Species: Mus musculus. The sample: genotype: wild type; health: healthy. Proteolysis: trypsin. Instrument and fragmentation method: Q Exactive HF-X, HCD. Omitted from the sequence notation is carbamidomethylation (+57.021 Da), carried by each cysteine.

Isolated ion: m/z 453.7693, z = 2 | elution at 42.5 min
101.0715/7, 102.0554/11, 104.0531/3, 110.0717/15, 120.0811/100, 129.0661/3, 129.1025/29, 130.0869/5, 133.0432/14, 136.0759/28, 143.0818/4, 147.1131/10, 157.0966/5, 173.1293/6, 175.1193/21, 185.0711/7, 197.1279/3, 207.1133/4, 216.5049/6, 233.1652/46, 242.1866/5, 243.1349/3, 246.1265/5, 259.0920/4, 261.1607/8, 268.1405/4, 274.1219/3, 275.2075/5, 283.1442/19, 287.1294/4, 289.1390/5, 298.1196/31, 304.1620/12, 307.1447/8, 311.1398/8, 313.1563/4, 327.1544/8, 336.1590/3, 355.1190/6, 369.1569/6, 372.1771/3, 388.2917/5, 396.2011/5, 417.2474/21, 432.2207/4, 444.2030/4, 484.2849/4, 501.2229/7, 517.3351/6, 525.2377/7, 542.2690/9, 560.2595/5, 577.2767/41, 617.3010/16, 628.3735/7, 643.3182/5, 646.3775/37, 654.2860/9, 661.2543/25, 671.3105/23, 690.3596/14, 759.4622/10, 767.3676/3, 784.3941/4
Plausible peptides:
#1 FIEELKK (0.95)
Elemental formula: C43H71N9O12
Matched intensity: 38%
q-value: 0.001
Measured neutral mass: 905.524 Da
Peak assignments: imm E 102.06, imm F 120.08, y1-H2O 129.10, y1-NH3 130.09, y1 147.11, a2 233.17, b2 261.16, y2 275.21, int(IEE) 372.18, y3 388.29, y4 517.34, y5-H2O 628.37, y5 646.38, y6 759.46
Apparently also in the isolation window: QRQEELCLER [z=3] - y1 175.12, y2 304.16, y3 417.25, b4 542.27, y4 577.28, b5 671.31, y5 690.36, b6 784.39